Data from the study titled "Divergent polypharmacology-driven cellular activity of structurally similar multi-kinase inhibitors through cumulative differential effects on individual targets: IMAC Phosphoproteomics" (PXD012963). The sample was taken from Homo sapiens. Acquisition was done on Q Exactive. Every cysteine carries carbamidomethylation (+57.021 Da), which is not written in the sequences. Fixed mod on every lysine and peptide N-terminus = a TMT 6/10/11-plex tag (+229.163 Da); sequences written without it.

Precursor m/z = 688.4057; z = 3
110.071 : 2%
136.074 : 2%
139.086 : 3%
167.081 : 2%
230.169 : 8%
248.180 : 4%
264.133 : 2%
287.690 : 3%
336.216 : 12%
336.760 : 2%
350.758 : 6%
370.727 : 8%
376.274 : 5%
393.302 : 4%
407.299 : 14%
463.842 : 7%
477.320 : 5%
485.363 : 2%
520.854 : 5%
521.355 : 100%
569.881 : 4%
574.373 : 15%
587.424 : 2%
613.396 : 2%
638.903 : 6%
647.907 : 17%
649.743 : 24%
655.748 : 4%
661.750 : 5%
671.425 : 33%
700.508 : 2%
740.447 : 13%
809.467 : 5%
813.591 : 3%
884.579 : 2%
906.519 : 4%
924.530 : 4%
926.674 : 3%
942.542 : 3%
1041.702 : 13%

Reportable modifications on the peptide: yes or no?
Yes - phosphorylation on S8.

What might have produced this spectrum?
KLLLDPSS[Phospho]PPTK
Certainty: 0.99

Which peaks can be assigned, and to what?
intact tag = 230.17, y3++ = 287.69, y4++ = 336.22, b2++ = 350.76, y5-H3PO4++ = 370.73, y1 = 376.27, b3++ = 407.30, b4++ = 463.84, y2 = 477.32, b5++ = 521.36, b6++ = 569.88, y3 = 574.37, b1 = 587.42, b7++ = 613.40, b8-H3PO4++ = 647.91, p-H3PO4+++ = 655.75, y4 = 671.43, b2 = 700.51, y5-H3PO4 = 740.45, b3 = 813.59, y7-H3PO4 = 924.53, b4 = 926.67, b5 = 1041.70

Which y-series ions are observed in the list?
y1, y2, y3 and y4.

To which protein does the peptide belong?
Ragulator complex protein LAMTOR1 (LAMTOR1, Q6IAA8), residues 20 to 31.

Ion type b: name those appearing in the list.
b1, b2, b3, b4, b5, b6 and b7.